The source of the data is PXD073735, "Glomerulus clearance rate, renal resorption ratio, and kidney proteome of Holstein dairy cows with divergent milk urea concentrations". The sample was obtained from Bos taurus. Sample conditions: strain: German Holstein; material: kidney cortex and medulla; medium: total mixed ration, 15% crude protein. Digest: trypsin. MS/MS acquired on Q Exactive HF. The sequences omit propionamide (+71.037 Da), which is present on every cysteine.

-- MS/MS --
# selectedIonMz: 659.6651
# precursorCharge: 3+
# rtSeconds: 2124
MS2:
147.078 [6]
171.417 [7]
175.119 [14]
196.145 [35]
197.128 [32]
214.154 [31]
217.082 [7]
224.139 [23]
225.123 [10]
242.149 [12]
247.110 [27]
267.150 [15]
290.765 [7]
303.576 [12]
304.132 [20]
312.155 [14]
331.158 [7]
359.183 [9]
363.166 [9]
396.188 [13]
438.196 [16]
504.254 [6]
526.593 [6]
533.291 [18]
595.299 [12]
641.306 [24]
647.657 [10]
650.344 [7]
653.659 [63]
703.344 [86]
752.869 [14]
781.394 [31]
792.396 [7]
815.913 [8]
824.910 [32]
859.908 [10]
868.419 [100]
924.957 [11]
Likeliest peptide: QLSSGVSEIQQTADRW[+15.9949]R
Probability correct: 0.75
Observed mass: 1975.973 Da
Annotated peaks:
m/z 175.12: y1
m/z 533.29: y3
m/z 267.15: y3^2+
m/z 595.30: y9^2+
m/z 703.34: y11^2+
m/z 752.87: y12^2+
m/z 781.39: y13^2+
m/z 824.91: y14^2+
m/z 868.42: y15^2+
m/z 924.96: y16^2+
m/z 242.15: b2
m/z 359.18: y2-H2O
m/z 815.91: y14-H2O^2+
m/z 859.91: y15-NH3^2+
m/z 224.14: b2-H2O
m/z 225.12: b2-NH3
m/z 312.16: b3-NH3
m/z 792.40: b15-NH3^2+
m/z 214.15: a2
m/z 653.66: parent-H2O^3+
m/z 217.08: SE internal
m/z 331.16: SSGV internal